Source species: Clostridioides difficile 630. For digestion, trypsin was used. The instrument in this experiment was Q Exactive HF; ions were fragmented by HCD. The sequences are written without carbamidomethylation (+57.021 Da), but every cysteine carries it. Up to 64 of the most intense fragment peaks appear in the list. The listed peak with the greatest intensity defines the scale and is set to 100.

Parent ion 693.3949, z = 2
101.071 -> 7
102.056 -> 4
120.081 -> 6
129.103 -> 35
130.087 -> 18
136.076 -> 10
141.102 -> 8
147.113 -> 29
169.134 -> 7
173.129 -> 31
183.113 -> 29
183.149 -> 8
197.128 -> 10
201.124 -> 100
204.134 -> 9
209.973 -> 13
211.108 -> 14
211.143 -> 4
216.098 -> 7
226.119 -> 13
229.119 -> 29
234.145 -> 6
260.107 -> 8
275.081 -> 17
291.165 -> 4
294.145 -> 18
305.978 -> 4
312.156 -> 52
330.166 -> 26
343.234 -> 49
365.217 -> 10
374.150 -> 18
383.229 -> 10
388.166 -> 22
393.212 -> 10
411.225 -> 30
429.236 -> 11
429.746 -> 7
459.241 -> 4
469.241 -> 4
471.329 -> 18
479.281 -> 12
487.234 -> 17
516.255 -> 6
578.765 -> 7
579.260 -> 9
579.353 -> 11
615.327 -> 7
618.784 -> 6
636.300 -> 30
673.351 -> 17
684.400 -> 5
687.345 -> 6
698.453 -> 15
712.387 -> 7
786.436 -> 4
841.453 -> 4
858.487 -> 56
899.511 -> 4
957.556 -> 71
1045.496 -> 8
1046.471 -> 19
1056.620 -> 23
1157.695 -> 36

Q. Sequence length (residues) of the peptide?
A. Length: 12 residues.

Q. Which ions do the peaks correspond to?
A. y1 147.11, y3 343.23, y4 471.33, y6 698.45, y7 858.49, y7++ 429.75, y8 957.56, y8++ 479.28, y9 1056.62, b2 229.12, b3 330.17, b4 429.24, y1-H2O 129.10, y1-NH3 130.09, y7-NH3 841.45, b2-H2O 211.11, b3-H2O 312.16, b4-H2O 411.23, a1 102.06, a2 201.12, PV-CO internal 169.13, PV internal 197.13, VC internal 260.11, CN internal 275.08, VCN internal 374.15, CNL internal 388.17, VCNL internal 487.23

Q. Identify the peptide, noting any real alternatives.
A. EVTVVCNLKPVK (prob. 99%)

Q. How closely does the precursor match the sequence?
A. Referenced to the computed m/z of 693.3947, the error is +0.3 ppm.

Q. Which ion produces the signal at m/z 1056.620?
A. m/z 1056.620 is assigned as y9, that is, the last 9 residues (VVCNLKPVK), charge 1+.

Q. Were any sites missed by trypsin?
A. Missed cleavages: none.